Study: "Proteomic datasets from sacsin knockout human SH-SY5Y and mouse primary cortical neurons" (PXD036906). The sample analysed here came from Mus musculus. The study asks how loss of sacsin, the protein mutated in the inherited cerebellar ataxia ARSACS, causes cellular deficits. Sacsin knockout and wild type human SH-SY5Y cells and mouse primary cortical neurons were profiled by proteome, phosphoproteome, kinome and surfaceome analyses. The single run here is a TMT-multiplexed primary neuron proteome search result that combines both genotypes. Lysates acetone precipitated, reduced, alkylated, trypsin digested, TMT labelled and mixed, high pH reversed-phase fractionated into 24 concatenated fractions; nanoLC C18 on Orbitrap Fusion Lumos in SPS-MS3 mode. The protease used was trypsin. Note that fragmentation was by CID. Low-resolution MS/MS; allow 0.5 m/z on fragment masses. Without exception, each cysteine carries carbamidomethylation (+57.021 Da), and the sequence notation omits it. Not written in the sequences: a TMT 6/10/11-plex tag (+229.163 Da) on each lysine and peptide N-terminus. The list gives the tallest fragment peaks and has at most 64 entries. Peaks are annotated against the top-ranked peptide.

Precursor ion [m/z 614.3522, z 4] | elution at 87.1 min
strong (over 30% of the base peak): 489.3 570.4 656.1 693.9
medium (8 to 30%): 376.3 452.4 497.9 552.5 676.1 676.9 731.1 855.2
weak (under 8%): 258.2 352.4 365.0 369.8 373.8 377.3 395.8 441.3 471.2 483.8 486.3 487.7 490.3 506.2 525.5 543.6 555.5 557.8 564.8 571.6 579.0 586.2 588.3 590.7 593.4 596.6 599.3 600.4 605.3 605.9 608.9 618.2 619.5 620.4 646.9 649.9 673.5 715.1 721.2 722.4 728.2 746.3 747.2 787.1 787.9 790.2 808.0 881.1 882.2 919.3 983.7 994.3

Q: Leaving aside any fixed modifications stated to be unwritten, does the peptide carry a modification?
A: None to report.

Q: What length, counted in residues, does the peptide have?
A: The peptide has 14 residues.

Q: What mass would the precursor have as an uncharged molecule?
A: 2453.380 Da, which is the difference m/z − 1.00728 multiplied by 4.

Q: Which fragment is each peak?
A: 376.3 is y_1, 489.3 is y_2, 618.2 is y_3, 746.3 is y_4, 552.5 is y_5 2+, 673.5 is y_7 2+, 731.1 is y_8 2+, 506.2 is b_2, 593.4 is b_3, 994.3 is b_6, 497.9 is b_6 2+, 676.1 is b_9 2+, 855.2 is b_10 2+, 600.4 is y_3-H2O, 377.3 is y_1 iso1, 490.3 is y_2 iso1, 747.2 is y_4 iso1

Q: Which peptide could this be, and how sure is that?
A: YISQCIDEIKQELK
Estimated probability: 99%